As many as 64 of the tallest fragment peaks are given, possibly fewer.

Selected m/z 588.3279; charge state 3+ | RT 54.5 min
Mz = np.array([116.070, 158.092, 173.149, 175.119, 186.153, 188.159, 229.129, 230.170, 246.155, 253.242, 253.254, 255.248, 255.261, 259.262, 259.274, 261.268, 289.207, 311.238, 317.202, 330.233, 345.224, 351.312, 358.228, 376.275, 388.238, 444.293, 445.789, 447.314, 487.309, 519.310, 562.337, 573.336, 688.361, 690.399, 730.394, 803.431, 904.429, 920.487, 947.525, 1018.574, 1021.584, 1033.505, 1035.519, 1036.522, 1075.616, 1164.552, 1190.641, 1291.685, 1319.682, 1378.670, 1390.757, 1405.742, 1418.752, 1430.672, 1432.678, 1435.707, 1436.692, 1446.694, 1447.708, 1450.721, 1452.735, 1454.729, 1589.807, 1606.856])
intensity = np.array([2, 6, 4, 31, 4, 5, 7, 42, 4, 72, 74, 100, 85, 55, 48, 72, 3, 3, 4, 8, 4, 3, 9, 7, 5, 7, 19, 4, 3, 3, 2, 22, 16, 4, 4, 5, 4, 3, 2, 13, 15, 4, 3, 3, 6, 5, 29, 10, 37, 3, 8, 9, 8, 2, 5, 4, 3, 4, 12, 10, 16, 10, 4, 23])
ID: [TMT6plex]-QGSK[TMT6plex]TDDEVVAR
Estimated probability: 99%
Molecular formula: C68[13C]8H129N19[15N]2O26
Share of listed intensity explained: 27%
Bonds covered: 8 of 11
Fragment ions: 175.119 [y1], 246.155 [y2], 345.224 [y3], 444.293 [y4], 573.336 [y5], 688.361 [y6], 904.429 [y8], 1405.742 [y11], 358.228 [b1], 1075.616 [b6], 1190.641 [b7], 1319.682 [b8], 1418.752 [b9], 158.092 [y1-NH3], 229.129 [y2-NH3], 330.233 [a1], 1291.685 [a8], 1390.757 [a9], 230.170 [tag ion]

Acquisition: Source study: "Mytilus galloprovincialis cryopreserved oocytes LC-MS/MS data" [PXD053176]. Origin (species): Mytilus galloprovincialis. The sample: material: oocytes; multiplexed conditions: seawater control, DMSO 1.5 M, ethylene glycol 1.5 M, each cryoprotectant with flash freezing or monitored slow freezing; fraction: 3. The digest was prepared with trypsin. Measured on LTQ Orbitrap Elite.